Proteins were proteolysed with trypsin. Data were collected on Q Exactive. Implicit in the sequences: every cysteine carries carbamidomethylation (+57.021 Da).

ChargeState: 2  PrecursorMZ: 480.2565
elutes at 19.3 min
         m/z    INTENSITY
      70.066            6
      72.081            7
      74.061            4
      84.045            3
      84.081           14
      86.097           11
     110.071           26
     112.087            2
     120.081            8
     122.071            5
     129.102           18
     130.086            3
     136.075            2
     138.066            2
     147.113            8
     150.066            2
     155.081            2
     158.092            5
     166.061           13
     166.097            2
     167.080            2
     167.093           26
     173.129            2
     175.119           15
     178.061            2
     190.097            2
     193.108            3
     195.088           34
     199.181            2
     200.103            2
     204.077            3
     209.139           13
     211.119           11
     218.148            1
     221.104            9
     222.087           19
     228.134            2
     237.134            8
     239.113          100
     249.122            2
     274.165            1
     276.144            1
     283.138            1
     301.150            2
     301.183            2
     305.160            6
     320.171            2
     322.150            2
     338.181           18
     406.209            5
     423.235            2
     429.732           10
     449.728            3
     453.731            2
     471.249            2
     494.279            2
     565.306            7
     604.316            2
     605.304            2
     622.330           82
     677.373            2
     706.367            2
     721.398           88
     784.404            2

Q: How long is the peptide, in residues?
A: Its length is 9 residues.

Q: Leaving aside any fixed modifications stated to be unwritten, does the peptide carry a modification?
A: No.

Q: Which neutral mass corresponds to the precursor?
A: In daltons, 958.498, from (m/z − 1.00728) × 2.

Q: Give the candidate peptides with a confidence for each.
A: THVGAATFR
Reliability: high

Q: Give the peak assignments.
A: 72.081 (imm. V), 74.061 (a1), 110.071 (imm. H), 112.087 (imm. R-NH3), 120.081 (imm. F), 158.092 (y1-NH3), 175.119 (y1), 200.103 (int. GAA), 209.139 (int. HV-CO), 211.119 (a2), 221.104 (b2-H2O), 228.134 (int. VGA), 237.134 (int. HV), 239.113 (b2), 249.122 (int. TF), 301.150 (int. GAAT), 305.160 (y2-NH3), 320.171 (b3-H2O), 338.181 (b3), 406.209 (y3-NH3), 423.235 (y3), 429.732 (y8(2+)), 471.249 (precursor-H2O(2+)), 565.306 (y5), 604.316 (y6-H2O), 605.304 (y6-NH3), 622.330 (y6), 721.398 (y7)

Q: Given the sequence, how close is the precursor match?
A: Calculated m/z: 480.2565; error: 0.0 ppm.

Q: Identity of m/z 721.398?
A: m/z 721.398 is due to y7, that is, the last 7 residues (VGAATFR), charge 1+.